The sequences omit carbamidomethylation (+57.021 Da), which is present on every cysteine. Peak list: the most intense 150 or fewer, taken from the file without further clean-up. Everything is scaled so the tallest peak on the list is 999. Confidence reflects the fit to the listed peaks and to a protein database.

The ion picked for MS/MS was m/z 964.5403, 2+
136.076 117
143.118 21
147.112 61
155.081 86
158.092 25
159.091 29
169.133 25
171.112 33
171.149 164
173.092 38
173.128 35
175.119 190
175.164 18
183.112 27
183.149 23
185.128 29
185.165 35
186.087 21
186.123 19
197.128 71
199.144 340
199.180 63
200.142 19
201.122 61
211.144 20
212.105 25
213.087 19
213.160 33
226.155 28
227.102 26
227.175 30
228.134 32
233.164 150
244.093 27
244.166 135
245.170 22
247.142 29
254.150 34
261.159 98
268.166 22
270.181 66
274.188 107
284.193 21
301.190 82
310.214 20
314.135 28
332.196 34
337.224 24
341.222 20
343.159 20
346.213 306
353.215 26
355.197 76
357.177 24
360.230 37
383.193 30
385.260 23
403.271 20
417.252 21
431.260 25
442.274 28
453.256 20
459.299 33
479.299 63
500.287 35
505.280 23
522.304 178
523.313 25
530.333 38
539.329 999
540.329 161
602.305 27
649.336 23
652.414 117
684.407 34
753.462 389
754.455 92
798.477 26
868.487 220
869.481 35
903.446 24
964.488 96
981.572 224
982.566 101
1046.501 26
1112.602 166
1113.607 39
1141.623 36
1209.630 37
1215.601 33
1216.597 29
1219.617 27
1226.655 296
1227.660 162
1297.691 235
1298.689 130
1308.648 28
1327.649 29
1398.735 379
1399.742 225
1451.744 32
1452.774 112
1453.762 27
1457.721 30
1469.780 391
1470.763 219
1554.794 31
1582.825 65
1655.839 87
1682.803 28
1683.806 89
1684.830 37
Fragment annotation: y5 at 539.33 | y14 at 1469.78 | y7 at 753.46 | y13 at 1398.74 | b2 at 199.14 | b3 at 346.21 | y11 at 1226.66 | y12 at 1297.69 | y13 13C at 1399.74 | y9 at 981.57 | y8 at 868.49 | y1 at 175.12 | y5-NH3 at 522.30 | y10 at 1112.60 | a2 at 171.15 | y11 13C at 1227.66 | y5 13C at 540.33 | internal FI-CO at 233.16 | y12 13C at 1298.69 | y6 at 652.41 | internal FI at 261.16 | internal PG at 155.08 | y10 13C at 1113.61 | b5 at 530.33 | internal AT at 173.09 | y11-NH3 at 1209.63 | internal VFI at 360.23 | b7-H2O at 684.41 | internal FIA at 332.20 | b4 at 459.30 | internal VF at 247.14 | internal IA at 185.13 | y4 at 442.27 | y1-NH3 at 158.09 | internal IP-CO at 183.15 | y3 at 385.26 | internal IPG at 268.17 | internal AN at 186.09 | internal IP at 211.14
Proposed peptide: VVFIATANMLDTIPGPLR
Reliability: very high
PTMs: none; Molecular formula: C88H146N22O24S; Precursor mass error: +3.1 ppm; Explained intensity: 66%; Bonds covered: 15 of 17; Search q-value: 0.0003; Neutral mass: 1927.066 Da; Order taken from the database: P16-L17

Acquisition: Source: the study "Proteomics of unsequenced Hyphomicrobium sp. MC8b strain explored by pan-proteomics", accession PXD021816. The sample was sourced from Hyphomicrobium sp. MC8b. Experimental condition: strain: MC8b; material: cells; medium: mineral minimal medium; time: exponential phase; genome: PRJEB40967. Protein digestion was performed with trypsin. The instrument was Q Exactive HF.